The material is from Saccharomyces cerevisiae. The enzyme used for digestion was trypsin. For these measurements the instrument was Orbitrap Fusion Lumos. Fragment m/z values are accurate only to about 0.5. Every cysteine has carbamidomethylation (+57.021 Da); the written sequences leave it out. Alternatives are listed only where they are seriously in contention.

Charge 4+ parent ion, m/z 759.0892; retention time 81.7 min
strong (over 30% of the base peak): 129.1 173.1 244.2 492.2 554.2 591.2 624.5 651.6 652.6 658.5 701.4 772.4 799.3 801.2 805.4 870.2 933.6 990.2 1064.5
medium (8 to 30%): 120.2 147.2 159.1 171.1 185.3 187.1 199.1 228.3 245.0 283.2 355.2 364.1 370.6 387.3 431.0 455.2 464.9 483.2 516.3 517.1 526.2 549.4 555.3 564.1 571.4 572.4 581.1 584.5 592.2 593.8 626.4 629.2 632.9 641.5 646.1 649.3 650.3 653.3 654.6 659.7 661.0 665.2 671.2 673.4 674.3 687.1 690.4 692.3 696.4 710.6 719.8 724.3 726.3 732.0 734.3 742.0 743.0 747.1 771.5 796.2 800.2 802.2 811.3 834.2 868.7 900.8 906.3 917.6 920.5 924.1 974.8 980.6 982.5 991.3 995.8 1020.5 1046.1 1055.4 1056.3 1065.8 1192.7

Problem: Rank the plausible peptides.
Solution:
  RQS[Phospho]EAFAGQNEDEADLKDDGSVVSGSNK [99%]

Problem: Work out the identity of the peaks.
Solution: 129.1 = a(1) or y(1)-H2O, 147.2 = y(1), 244.2 = y(2)-NH3, 483.2 = b(4)-H3PO4, 492.2 = y(5), 554.2 = b(5)-H3PO4, 564.1 = b(4)-NH3, 581.1 = b(4), 591.2 = y(6), 658.5 = b(12)-H3PO4 2+, 690.4 = y(7), 701.4 = b(19)-H3PO4 3+ or b(6)-H3PO4, 799.3 = b(6), 800.2 = b(6) isotope, 811.3 = y(16) 2+, 870.2 = b(7), 990.2 = y(19) 2+, 1055.4 = b(9), 1064.5 = y(11), 1192.7 = y(12)

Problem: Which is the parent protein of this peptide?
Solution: Protein TOM71 (TOM71, P38825), residues 53 to 80.